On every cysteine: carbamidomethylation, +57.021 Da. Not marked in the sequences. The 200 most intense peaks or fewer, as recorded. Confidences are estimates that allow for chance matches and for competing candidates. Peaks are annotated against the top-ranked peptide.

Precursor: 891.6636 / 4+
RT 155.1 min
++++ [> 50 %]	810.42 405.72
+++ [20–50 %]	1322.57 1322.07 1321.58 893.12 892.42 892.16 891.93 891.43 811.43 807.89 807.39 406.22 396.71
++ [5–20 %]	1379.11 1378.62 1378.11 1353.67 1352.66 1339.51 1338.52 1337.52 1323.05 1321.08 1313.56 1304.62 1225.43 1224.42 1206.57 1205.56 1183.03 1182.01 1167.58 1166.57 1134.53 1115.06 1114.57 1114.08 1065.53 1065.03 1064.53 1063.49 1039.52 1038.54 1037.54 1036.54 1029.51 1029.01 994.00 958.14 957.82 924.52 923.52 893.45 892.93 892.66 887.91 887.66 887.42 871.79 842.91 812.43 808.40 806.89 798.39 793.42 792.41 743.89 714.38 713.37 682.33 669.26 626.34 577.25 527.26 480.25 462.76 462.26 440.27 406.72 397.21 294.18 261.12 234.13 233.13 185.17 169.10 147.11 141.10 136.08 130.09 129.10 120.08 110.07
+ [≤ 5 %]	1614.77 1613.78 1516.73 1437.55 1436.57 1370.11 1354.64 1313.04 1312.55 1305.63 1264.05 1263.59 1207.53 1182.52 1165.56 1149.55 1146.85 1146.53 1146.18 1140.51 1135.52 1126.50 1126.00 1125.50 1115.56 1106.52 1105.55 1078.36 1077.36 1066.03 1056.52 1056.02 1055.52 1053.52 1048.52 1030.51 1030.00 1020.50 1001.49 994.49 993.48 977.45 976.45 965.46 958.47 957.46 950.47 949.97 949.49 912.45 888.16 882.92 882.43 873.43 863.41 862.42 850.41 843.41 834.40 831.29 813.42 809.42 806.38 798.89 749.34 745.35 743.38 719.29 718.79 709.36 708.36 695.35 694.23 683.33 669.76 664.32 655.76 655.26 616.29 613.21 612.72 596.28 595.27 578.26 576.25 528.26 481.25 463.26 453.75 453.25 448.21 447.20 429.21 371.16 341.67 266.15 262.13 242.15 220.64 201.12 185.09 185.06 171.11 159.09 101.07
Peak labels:
147.11,y1
440.27,y3
220.64,y3 2+
626.34,y5
713.37,y6
810.42,y7
405.72,y7 2+
923.52,y8
462.26,y8 2+
1038.54,y9
949.97,y16 2+
993.48,y17 2+
1029.01,y18 2+
1064.53,y19 2+
1114.08,y20 2+
957.46,y25 3+
694.23,b6
831.29,b7
1077.36,b9
1224.42,b10
612.72,b10 2+
1337.52,b11
669.26,b11 2+
1436.57,b12
718.79,b12 2+
1182.01,b21 2+
1321.08,b23 2+
129.10,y1-H2O
130.09,y1-NH3
695.35,y6-H2O
792.41,y7-H2O
396.71,y7-H2O 2+
453.25,y8-H2O 2+
453.75,y8-NH3 2+
1020.50,y18-NH3 2+
1055.52,y19-H2O 2+
1056.02,y19-NH3 2+
1105.55,y20-NH3 2+
1312.55,b23-NH3 2+
887.42,precursor-NH3 4+
171.11,internal-VA
185.09,internal-PS
242.15,internal-VAA
371.16,internal-PSAD
527.26,internal-PSADR
664.32,internal-PSADRH
110.07,imm. H
120.08,imm. F
136.08,imm. Y
397.21,y7-H2O 2+ M+1
406.22,y7 2+ M+1
406.72,y7 2+ M+2
462.76,y8 2+ M+1
463.26,y8 2+ M+2
528.26,internal-PSADR M+1
613.21,b10 2+ M+1
669.76,b11 2+ M+1
714.38,y6 M+1
719.29,b12 2+ M+1
793.42,y7-H2O M+1
811.43,y7 M+1
812.43,y7 M+2
813.42,y7 M+3
924.52,y8 M+1
950.47,y16 2+ M+1
1029.51,y18 2+ M+1
1056.52,y19-NH3 2+ M+1
1065.03,y19 2+ M+1
1065.53,y19 2+ M+2
1066.03,y19 2+ M+3
1078.36,b9 M+1
1182.52,b21 2+ M+1
1183.03,b21 2+ M+2
1225.43,b10 M+1
1313.04,b23-NH3 2+ M+1
1321.58,b23 2+ M+1
1322.07,b23 2+ M+2
1322.57,b23 2+ M+3
1338.52,b11 M+1
1339.51,b11 M+2
Match: DDDSNFHMDFIVAASNLRAENYDIPSADRHK - 0.99
Chemical formula: C152H227N45O53S
Calculated monoisotopic mass: 3562.6172 Da
Precursor error: +2.3 ppm
Share of listed intensity explained: 52%
Species: Homo sapiens
Measured neutral mass: 3562.625 Da
Residues whose order the peaks leave open: D1-F6, M8-D9, N16-N21, A27-D28, R29-H30

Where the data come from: organism=Homo sapiens. The sample: method: Q Exactive, LC-MS/MS. Enzyme used for proteolysis: trypsin. The fragments were produced by HCD.